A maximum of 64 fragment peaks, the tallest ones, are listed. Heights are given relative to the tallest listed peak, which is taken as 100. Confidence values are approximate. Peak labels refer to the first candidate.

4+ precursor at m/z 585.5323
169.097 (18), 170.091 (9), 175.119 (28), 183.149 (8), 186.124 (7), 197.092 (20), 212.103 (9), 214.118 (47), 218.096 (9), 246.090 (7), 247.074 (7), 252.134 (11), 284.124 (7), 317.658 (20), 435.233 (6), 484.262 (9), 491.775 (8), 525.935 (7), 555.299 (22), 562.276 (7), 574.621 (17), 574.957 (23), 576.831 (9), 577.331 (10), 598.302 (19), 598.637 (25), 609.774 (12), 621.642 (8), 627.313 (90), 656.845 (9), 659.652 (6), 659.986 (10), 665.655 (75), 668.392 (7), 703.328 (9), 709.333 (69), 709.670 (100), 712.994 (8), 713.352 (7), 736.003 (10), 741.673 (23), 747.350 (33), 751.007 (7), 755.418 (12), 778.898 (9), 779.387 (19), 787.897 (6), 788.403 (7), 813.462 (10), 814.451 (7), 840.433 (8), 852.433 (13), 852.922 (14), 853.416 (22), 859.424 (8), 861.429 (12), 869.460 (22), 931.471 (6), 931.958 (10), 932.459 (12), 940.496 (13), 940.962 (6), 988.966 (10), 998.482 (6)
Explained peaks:
  175.119 y1 +R
  317.658 y5^2
  787.897 y13^2
  861.429 y14^2 +F
  574.621 y14^3
  598.302 y15^3 +A
  627.313 y16^3 +S
  665.655 y17^3 +D
  709.333 y18^3 +M
  747.350 y19^3 +N
  214.118 b2 +VN
  656.845 y11-17^2
  778.898 y13-18^2
  779.387 y13-17^2
  852.433 y14-18^2
  852.922 y14-17^2
  931.958 y16-17^2
  988.966 y17-18^2
  197.092 b2-17
  186.124 a2
  218.096 internal NM-28
  246.090 internal NM
  247.074 internal MD
  574.957 y14^3 M+1
  598.637 y15^3 M+1
  709.670 y18^3 M+1
  788.403 y13^2 M+1
  853.416 y14-17^2 M+1
  932.459 y16-17^2 M+1
Best match: VNMDSAFNMTRPVIEGMRDR, probability 90%
Modified residues: none | Elemental formula: C96H159N31O31S3 | Precursor mass error: +0.9 ppm | Intensity explained: 68% | Bonds covered: 9 of 19 | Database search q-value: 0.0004 | Protein match: Acetoacetyl-CoA reductase (CCNA_00545, A0A0H3C629) | Protein positions: 105-124 | Measured neutral mass: 2338.100 Da

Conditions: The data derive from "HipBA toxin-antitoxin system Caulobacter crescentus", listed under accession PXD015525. Species: Caulobacter vibrioides NA1000. Sample conditions: strain: NA1000; material: cells; genotype: wild type; time: exponential phase; medium: PYE; extract: SCX fraction, IMAC phosphopeptide enrichment. Digested with trypsin. For these measurements the instrument was Q Exactive and fragmentation was done by HCD.